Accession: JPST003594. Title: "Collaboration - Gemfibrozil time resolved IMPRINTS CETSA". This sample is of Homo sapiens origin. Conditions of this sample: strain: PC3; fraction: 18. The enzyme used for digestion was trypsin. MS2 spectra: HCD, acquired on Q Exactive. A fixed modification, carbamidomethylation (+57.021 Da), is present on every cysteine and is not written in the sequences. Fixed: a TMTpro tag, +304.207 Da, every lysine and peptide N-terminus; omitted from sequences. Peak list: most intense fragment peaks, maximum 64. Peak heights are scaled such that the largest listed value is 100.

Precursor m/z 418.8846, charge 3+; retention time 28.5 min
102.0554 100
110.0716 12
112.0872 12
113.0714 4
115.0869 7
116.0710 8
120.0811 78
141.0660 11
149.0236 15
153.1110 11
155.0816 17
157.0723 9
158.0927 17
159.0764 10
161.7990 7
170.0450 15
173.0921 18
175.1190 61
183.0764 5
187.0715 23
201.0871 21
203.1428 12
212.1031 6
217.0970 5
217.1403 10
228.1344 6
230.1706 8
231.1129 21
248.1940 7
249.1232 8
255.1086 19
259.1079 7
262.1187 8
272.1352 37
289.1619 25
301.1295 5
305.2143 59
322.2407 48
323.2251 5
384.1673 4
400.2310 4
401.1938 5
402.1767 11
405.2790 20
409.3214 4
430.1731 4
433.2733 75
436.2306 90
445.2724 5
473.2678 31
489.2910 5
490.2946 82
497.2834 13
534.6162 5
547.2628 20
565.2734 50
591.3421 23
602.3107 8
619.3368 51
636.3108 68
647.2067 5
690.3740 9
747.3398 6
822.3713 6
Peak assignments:
y1	175.1190
y2	289.1619
y3	436.2306
y4	565.2734
y5	636.3108
y7	822.3713
b1	433.2733
b2	490.2946
b3	619.3368
b4	690.3740
y1-NH3	158.0927
y2-NH3	272.1352
y4-H2O	547.2628
y6-H2O	747.3398
b2-NH3	473.2678
b3-NH3	602.3107
a1	405.2790
a3	591.3421
int. GE-CO	159.0764
int. EA-CO	173.0921
int. EA-H2O	183.0764
int. GE	187.0715
int. EA	201.0871
int. FN	262.1187
Imm-E	102.0554
Imm-R-NH3	112.0872
Imm-F	120.0811
tag ion	305.2143
Putative peptide: QGEAEFNR
Estimated confidence: firm, 99%
Mods: only the fixed ones
Formula: C47[13C]7H84N14[15N]2O18
Monoisotopic mass: 1253.6325 Da
Backbone bonds with an ion: 7 of 7
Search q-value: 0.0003
Species: Homo sapiens
Stretches of unproven order: none